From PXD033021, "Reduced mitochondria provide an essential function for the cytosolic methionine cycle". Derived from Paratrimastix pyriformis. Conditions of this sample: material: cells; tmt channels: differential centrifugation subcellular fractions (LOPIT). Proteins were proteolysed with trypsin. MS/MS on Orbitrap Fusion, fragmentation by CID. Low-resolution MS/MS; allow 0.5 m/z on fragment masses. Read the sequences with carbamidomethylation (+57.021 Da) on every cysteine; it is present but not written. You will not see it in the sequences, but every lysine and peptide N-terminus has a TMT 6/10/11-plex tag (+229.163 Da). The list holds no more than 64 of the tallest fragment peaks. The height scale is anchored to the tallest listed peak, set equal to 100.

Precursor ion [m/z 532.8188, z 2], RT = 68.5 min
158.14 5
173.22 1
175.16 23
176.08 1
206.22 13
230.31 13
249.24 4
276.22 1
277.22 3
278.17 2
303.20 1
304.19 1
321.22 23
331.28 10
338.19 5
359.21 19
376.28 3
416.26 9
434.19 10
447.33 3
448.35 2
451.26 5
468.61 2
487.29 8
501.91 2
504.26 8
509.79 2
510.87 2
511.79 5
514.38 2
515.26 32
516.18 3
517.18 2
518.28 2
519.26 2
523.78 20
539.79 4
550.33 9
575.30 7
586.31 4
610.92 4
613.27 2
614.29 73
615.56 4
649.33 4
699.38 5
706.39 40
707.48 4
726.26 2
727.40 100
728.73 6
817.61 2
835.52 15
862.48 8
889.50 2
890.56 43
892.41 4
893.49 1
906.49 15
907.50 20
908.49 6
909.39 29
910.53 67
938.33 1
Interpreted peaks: 158.14 = y1-NH3+, 175.16 = y1+, 321.22 = y2-NH3+, 331.28 = a1+, 338.19 = y2+, 359.21 = b1+, 416.26 = b2+, 434.19 = y3-NH3+, 451.26 = y3+, 487.29 = a3+, 515.26 = b3+, 516.18 = b3+ M+1, 523.78 = precursor-H2O++, 550.33 = y4+, 614.29 = b4+, 649.33 = y5+, 706.39 = y6+, 707.48 = y6+ M+1, 727.40 = b5+, 862.48 = a6+, 890.56 = b6+
Sequence: EGVVLYR, probability 0.99
Modifications: only the fixed ones
Molecular formula: C46[13C]4H82N11[15N]O13
Bond coverage: 6 of 6
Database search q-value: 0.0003
Protein's organism: Paratrimastix pyriformis
Precursor neutral mass: 1063.623 Da
Order taken from the database: none